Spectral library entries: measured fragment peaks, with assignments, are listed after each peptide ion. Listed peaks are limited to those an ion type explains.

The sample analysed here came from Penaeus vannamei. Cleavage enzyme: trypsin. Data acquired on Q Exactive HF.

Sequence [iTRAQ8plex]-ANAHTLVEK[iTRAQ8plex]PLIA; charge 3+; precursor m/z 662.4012
110.07: 100 "immonium H"
183.15: 36 "internal PL-CO"
211.14: 47 "internal PL"
349.69: 47 "b4++"
376.24: 15 "b1+"
391.21: 52 "b5-H2O++"
400.22: 81 "b5++"
413.27: 13 "y4+"
447.75: 29 "b6-H2O++"
456.76: 28 "b6++"
490.28: 23 "b2+"
533.33: 15 "a3+"
561.32: 57 "b3+"
570.81: 17 "b8++"
Estimated confidence: 0.99

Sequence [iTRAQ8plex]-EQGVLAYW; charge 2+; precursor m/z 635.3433
102.06: 17 "immonium E"
129.10: 5 "internal GV-CO"
136.08: 100 "immonium Y"
157.10: 12 "internal GV"
159.09: 19 "immonium W"
205.10: 53 "y1+"
305.21: 10 "tag ion"
368.16: 26 "y2+"
434.25: 21 "b1+"
562.31: 11 "b2+"
619.33: 37 "b3+"
690.41: 18 "a4+"
718.40: 67 "b4+"
831.49: 48 "b5+"
902.52: 41 "b6+"
Estimated confidence: 0.99

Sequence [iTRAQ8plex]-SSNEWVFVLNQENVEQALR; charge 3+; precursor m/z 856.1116
159.09: 100 "immonium W"
175.12: 64 "y1+"
487.30: 27 "y4+"
616.34: 34 "y5+"
722.36: 68 "b4+"
829.46: 39 "y7+"
908.44: 74 "b5+"
958.49: 34 "y8+"
1007.51: 79 "b6+"
1154.57: 51 "b7+"
1200.59: 42 "y10+"
1313.69: 24 "y11+"
Estimated confidence: 0.99